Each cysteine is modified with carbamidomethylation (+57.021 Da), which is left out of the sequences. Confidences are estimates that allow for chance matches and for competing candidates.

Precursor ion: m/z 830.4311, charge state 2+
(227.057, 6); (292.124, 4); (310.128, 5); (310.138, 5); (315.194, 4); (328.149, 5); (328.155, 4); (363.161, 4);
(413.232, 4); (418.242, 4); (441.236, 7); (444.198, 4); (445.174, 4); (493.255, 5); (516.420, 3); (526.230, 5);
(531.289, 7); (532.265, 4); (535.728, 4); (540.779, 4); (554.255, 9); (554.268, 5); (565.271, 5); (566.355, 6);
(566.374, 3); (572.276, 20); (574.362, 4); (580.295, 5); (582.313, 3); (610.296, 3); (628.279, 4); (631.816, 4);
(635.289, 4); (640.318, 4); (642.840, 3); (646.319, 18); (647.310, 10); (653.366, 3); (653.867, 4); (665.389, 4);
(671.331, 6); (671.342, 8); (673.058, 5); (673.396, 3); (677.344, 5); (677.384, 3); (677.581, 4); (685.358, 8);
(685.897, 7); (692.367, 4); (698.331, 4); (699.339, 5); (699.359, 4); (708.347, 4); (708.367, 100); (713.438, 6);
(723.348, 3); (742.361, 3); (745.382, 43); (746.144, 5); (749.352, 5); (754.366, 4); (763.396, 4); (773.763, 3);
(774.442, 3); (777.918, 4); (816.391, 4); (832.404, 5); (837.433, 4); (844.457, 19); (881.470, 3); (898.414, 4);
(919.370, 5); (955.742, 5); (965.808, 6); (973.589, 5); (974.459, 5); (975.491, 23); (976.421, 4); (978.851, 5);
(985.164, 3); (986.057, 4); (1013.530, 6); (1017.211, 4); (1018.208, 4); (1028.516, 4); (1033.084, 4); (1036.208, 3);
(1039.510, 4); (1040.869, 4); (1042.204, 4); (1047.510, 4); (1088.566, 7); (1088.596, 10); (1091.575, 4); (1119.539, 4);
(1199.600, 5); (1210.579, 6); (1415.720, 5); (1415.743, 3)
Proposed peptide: MIPTEIMVVDIDQR - 99%
Formula: C71H122N18O23S2
Monoisotopic mass: 1658.8372 Da
Mass error: +6.3 ppm
Matched intensity: 44%
Bond coverage: 7 of 13
From protein: N(4)-bis(Aminopropyl)spermidine synthase (NEF87_000160, A0ABY6HK21)
Residues: 184-197
Taxon: Candidatus Lokiarchaeum
Observed mass: 1658.848 Da
Peak labels:
531.289	y4+
646.319	y5+
745.382	y6+
844.457	y7+
975.491	y8+
1088.566	y9+
1415.720	y12+
708.367	y12++
572.276	b5+
685.358	b6+
816.391	b7+
1199.600	y10-H2O+
699.359	y12-H2O++
554.268	b5-H2O+
310.138	internal PTE-H2O
328.149	internal PTE
441.236	internal IPTE
671.342	internal PTEIMV

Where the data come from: The sample analysed here came from Candidatus Lokiarchaeum ossiferum. The protease here was trypsin. Note that the instrument was timsTOF HT.